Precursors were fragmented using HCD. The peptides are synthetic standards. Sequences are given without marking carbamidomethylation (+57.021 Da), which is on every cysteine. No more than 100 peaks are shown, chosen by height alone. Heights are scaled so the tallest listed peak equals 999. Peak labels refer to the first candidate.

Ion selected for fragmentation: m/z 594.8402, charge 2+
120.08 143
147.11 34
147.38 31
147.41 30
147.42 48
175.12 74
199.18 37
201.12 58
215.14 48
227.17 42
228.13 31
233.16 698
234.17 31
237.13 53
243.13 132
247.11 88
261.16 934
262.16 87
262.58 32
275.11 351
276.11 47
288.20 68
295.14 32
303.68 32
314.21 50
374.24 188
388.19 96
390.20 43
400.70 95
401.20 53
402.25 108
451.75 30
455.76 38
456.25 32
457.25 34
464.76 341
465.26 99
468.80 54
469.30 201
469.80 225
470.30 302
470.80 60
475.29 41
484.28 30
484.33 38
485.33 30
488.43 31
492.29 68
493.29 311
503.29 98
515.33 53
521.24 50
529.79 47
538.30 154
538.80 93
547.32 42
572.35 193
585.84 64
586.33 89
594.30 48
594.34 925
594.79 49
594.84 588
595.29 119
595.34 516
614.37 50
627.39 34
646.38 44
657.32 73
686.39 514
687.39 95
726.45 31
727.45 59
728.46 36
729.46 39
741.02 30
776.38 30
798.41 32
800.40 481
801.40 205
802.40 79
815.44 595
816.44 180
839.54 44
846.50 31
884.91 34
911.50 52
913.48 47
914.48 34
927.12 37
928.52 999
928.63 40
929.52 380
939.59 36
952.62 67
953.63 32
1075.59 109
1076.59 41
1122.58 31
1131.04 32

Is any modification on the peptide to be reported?
No modification to report.

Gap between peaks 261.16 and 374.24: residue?
For a gap of 113.08, the match is leucine or isoleucine (L/I), with residue mass 113.08.

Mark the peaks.
m/z 175.12: y1 +R
m/z 288.20: y2 +L
m/z 402.25: y3 +N
m/z 515.33: y4 +L
m/z 572.35: y5 +G
m/z 686.39: y6 +N
m/z 815.44: y7 +E
m/z 928.52: y8 +L
m/z 464.76: y8++
m/z 1075.59: y9 +F
m/z 538.30: y9++
m/z 261.16: b2 +LF
m/z 374.24: b3 +L
m/z 503.29: b4 +E
m/z 798.41: y7-NH3
m/z 911.50: y8-NH3
m/z 455.76: y8-H2O++
m/z 456.25: y8-NH3++
m/z 529.79: y9-NH3++
m/z 657.32: b6-NH3
m/z 233.16: a2
m/z 475.29: a4
m/z 585.84: precursor-H2O++
m/z 586.33: precursor-NH3++
m/z 594.84: precursor++
m/z 215.14: internal-LE-CO
m/z 228.13: internal-LN
m/z 243.13: internal-LE
m/z 390.20: internal-FLE
m/z 120.08: Imm-F
m/z 234.17: a2 isotope
m/z 262.16: b2 isotope
m/z 465.26: y8++ isotope
m/z 538.80: y9++ isotope
m/z 595.34: precursor++ isotope
m/z 687.39: y6 isotope
m/z 816.44: y7 isotope
m/z 929.52: y8 isotope
m/z 1076.59: y9 isotope

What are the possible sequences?
* LFLENGLNLR (99%)

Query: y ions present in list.
y1, y2, y3, y4, y5, y6, y7, y8 and y9.

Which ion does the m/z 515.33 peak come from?
Peak at m/z 515.33, assigned y4: the last 4 residues (LNLR), charge 1+.